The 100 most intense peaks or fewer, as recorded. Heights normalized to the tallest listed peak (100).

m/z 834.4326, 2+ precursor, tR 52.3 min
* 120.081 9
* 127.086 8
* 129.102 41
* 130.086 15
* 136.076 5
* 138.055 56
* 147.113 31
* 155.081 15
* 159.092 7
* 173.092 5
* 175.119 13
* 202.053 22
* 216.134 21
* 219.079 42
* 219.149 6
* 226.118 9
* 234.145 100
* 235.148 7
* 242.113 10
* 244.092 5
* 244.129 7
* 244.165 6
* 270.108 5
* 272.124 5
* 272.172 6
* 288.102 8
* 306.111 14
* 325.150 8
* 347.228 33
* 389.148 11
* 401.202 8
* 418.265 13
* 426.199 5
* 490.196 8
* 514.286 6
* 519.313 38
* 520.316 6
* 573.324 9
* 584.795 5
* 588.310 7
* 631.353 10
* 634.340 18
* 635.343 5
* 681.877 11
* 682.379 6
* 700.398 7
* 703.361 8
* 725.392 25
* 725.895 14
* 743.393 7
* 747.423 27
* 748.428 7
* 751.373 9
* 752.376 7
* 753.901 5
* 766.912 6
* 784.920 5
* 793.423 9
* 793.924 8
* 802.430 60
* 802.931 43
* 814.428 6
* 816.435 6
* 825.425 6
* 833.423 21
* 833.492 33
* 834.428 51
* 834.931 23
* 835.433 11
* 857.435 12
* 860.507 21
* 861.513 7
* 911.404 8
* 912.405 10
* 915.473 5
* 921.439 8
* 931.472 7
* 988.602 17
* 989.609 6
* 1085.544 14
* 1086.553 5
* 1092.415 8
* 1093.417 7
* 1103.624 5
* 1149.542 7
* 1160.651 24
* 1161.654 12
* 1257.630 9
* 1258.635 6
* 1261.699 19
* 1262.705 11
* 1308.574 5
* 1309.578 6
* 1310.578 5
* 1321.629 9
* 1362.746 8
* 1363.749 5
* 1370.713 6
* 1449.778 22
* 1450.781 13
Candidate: AM(+15.99)STTGDKILDTALSK
Estimated probability: 99%
Monoisotopic mass: 1666.8448 Da; Mass error: +3.5 ppm; Bond coverage: 14 of 15; Protein: Porphobilinogen deaminase (HMBS, P08397); Location: 55-70; Species: Homo sapiens; Observed mass: 1666.851 Da
Peak identities: 129.102 y1-H2O, 130.086 y1-NH3, 147.113 y1, 155.081 b2-CH4SO, 173.092 int. TA, 216.134 y2-H2O, 219.079 b2, 234.145 y2, 235.148 y2 isotope, 242.113 b3-CH4SO, 244.129 int. DK, 288.102 b3-H2O, 306.111 b3, 347.228 y3, 389.148 b4-H2O, 401.202 int. LDTA, 418.265 y4, 490.196 b5-H2O, 519.313 y5, 520.316 y5 isotope, 631.353 y12++, 634.340 y6, 635.343 y6 isotope, 681.877 y13++, 682.379 y13++ isotope, 725.392 y14++, 725.895 y14++ isotope, 747.423 y7, 748.428 y7 isotope, 802.430 p-CH4SO++, 802.931 p-CH4SO++ isotope, 825.425 p-H2O++, 834.428 p++, 834.931 p++ isotope, 835.433 p++ 2nd isotope, 857.435 b9-CH4SO, 860.507 y8, 861.513 y8 isotope, 921.439 b9, 988.602 y9, 989.609 y9 isotope, 1085.544 b11-CH4SO, 1086.553 b11-CH4SO isotope, 1103.624 y10, 1149.542 b11, 1160.651 y11, 1161.654 y11 isotope, 1257.630 b13-CH4SO, 1258.635 b13-CH4SO isotope, 1261.699 y12, 1262.705 y12 isotope, 1321.629 b13, 1362.746 y13, 1363.749 y13 isotope, 1370.713 b14-CH4SO, 1449.778 y14, 1450.781 y14 isotope

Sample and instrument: Derived from Homo sapiens. Experimental condition: clinical group: histologically normal; time: fetal; material: liver; extract: basic reversed-phase peptide fractionation; method: basic reversed-phase fractionation, LTQ Orbitrap Elite; fraction: 18. Ion dissociation was performed by HCD.